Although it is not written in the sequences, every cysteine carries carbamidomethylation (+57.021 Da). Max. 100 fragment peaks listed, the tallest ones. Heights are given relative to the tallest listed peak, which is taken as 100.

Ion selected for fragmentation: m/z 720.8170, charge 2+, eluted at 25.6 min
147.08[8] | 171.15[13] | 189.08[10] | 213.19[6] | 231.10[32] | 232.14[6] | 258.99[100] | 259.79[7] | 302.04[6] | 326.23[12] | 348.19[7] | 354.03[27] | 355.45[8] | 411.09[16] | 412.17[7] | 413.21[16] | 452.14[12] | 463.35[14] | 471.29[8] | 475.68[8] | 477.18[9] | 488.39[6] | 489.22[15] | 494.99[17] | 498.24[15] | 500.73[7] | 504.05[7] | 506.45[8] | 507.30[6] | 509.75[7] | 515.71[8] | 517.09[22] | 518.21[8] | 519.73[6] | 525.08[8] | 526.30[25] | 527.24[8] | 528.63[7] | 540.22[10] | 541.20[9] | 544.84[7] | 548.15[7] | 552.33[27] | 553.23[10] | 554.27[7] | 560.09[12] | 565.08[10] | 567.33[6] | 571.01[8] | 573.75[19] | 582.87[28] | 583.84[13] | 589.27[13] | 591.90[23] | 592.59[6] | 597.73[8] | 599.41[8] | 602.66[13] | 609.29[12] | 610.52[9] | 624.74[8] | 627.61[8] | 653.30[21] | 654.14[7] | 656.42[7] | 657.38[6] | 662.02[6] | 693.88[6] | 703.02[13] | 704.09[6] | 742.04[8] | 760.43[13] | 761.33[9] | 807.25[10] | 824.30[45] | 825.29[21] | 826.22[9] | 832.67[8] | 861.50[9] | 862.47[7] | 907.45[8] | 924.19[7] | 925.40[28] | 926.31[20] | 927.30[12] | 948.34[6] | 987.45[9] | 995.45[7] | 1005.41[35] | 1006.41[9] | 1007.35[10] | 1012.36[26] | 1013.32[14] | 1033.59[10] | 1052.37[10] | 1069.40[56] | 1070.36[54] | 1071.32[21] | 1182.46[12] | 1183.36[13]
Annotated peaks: b2 258.99, y11 1069.40, y8 824.30, a2 231.10, y9 925.40, b3-H2O 354.03, y5 552.33, y10 1012.36, y12++ 591.90, y6 653.30, y8 isotope 825.29, y9 isotope 926.31, b4-H2O 411.09, b5-H2O 498.24, y9++ 463.35, y10 isotope 1013.32, a6 589.27, y12 1182.46, y8-NH3 807.25, y5 isotope 553.23, y11-NH3 1052.37, y4-H2O 477.18, y1 147.08, y3 348.19, y6 isotope 654.14, y10-NH3 995.45
Best match: EEIGSTGNTGM(ox)NSK (99%)
Molecular formula: C55H93N17O26S; Calculated mass: 1439.6198 Da; Precursor mass error: -0.3 ppm; Intensity explained: 42%; Source protein: M18 family aminopeptidase (HMPREF0389_00449, D6GS92); Order taken from the database: G7-N8, G10-M11, N12-S13

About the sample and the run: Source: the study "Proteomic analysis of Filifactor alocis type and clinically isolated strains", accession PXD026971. organism=Filifactor alocis. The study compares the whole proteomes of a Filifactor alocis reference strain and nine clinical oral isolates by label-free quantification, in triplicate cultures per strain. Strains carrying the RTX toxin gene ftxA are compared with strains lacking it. Sample conditions: material: cells; medium: fastidious anaerobe agar; time: 3 days; extract: tryptic digest (PreOmics iST). The digest was prepared with trypsin. These are HCD spectra acquired on Orbitrap Fusion. Fragments were measured at unit resolution, so match them within 0.5 m/z.